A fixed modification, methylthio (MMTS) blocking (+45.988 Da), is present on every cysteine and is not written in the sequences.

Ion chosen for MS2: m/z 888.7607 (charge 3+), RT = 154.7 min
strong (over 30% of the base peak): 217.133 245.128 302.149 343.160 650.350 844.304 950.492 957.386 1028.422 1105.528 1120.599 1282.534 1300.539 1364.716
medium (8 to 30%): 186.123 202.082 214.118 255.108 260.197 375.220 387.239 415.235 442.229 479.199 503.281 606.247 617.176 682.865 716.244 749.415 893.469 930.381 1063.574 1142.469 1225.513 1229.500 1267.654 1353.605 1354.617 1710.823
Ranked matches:
1. NTDHCVQLANSAPFGLGGSVFGADIK | 99%
PTMs: only the fixed ones | Intensity explained: 80% | Cleavages seen: 18 of 25 | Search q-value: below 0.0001 | Protein: Putative aldehyde dehydrogenase-like protein YHR039C (MSC7, P38694) | Taxon: Saccharomyces cerevisiae | Precursor neutral mass: 2663.260 Da | Residues the ladder does not order: N1-C5, G18-S19, G22-A23, I25-K26
Labelled peaks: [(950.492, "y10"), (1364.716, "y14"), (217.133, "internal-PF-CO"), (844.304, "b7"), (1120.599, "y12"), (302.149, "internal-PFG"), (957.386, "b8"), (1028.422, "b9"), (245.128, "internal-PF"), (650.350, "y6"), (1300.539, "b12"), (1282.534, "b12-H2O"), (260.197, "y2"), (893.469, "y9"), (682.865, "y14++"), (716.244, "b6"), (606.247, "b11-H2O++"), (1063.574, "y11"), (503.281, "y5"), (1267.654, "y13"), (202.082, "internal-NS"), (1229.500, "b11"), (617.176, "b5"), (479.199, "b8++"), (1142.469, "b10"), (749.415, "y7"), (375.220, "y3"), (415.235, "internal-PFGL")]

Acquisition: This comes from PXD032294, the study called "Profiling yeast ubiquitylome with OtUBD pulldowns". Sample: Saccharomyces cerevisiae. Protein digestion was performed with trypsin. Mass spectrometer used: Q Exactive.